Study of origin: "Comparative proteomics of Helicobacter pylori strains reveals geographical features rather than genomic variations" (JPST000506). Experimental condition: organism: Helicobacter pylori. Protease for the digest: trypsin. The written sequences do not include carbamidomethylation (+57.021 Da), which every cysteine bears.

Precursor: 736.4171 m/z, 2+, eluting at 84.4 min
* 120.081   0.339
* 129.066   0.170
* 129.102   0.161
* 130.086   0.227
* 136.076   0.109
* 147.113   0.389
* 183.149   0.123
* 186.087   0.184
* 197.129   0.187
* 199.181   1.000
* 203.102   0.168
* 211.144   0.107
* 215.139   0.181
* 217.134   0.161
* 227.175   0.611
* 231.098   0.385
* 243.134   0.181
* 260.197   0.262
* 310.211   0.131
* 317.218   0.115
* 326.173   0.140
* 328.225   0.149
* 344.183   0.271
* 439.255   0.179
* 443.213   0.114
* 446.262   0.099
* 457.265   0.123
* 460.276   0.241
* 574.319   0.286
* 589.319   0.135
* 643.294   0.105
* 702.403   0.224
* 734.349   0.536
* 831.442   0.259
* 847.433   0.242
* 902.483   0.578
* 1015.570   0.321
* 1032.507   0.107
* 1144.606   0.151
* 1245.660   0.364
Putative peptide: LLTELAELEAEIK - low, 50% / LLTELAEIEAEIK - low, 50%
The sequence fits with Ile and with Leu.
Precursor neutral mass: 1470.820 Da
Marked peaks under the best match:
* 120.081   0.339 [?]
* 129.066   0.170 [?]
* 129.102   0.161 [y1-18]
* 130.086   0.227 [y1-17]
* 136.076   0.109 [?]
* 147.113   0.389 [y1]
* 183.149   0.123 [?]
* 186.087   0.184 [?]
* 197.129   0.187 [LT-18 internal]
* 199.181   1.000 [a2]
* 203.102   0.168 [TE-28 internal]
* 211.144   0.107 [?]
* 215.139   0.181 [LT internal]
* 217.134   0.161 [?]
* 227.175   0.611 [b2]
* 231.098   0.385 [TE internal]
* 243.134   0.181 [EL internal]
* 260.197   0.262 [y2]
* 310.211   0.131 [b3-18]
* 317.218   0.115 [?]
* 326.173   0.140 [LTE-18 internal]
* 328.225   0.149 [b3]
* 344.183   0.271 [LTE internal]
* 439.255   0.179 [b4-18]
* 443.213   0.114 [ELAE internal]
* 446.262   0.099 [?]
* 457.265   0.123 [b4]
* 460.276   0.241 [y4]
* 574.319   0.286 [?]
* 589.319   0.135 [y5]
* 643.294   0.105 [?]
* 702.403   0.224 [y6]
* 734.349   0.536 [?]
* 831.442   0.259 [y7]
* 847.433   0.242 [?]
* 902.483   0.578 [y8]
* 1015.570   0.321 [y9]
* 1032.507   0.107 [?]
* 1144.606   0.151 [y10]
* 1245.660   0.364 [y11]